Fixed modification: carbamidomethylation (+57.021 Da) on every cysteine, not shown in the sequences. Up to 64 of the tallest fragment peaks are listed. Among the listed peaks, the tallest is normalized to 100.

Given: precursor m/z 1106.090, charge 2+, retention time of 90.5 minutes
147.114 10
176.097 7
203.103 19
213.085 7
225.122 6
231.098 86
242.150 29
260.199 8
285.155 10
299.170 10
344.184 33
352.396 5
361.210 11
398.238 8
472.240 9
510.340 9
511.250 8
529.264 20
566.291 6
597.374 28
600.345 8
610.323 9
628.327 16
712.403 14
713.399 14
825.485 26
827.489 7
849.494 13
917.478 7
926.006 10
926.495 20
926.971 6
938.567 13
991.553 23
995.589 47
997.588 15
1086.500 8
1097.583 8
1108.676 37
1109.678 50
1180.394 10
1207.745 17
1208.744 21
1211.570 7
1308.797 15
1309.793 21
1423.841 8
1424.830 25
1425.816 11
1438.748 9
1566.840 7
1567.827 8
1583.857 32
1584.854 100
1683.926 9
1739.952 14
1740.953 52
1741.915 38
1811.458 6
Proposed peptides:
- TELQGVCDTVLGLLDSHLIK, 99%
Share of listed intensity explained: 61%; Cleavages seen: 17 of 19; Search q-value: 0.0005; Termini: one end was not made by the enzyme
Labelled peaks: 147.114: y1 | 203.103: a2 | 213.085: b2-H2O | 231.098: b2 | 242.150: internal LQ | 260.199: y2 | 285.155: internal QGV | 299.170: internal LQG | 344.184: b3 | 398.238: internal LQGV | 472.240: b4 | 510.340: y4 | 511.250: b5-H2O | 529.264: b5 | 597.374: y5 | 610.323: b6-H2O | 628.327: b6 | 712.403: y6 | 825.485: y7 | 926.006: y17-NH3^2 | 938.567: y8 | 995.589: y9 | 1097.583: prec-NH3^2 | 1108.676: y10 | 1109.678: y10+i | 1207.745: y11 | 1208.744: y11+i | 1308.797: y12 | 1309.793: y12+i | 1423.841: y13 | 1566.840: y14-NH3 | 1583.857: y14 | 1739.952: y16

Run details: The sample derives from Homo sapiens. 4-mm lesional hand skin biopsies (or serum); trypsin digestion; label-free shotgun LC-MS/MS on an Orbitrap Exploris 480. For digestion, trypsin was used. Acquisition details: instrument Orbitrap Exploris 480, fragmentation HCD.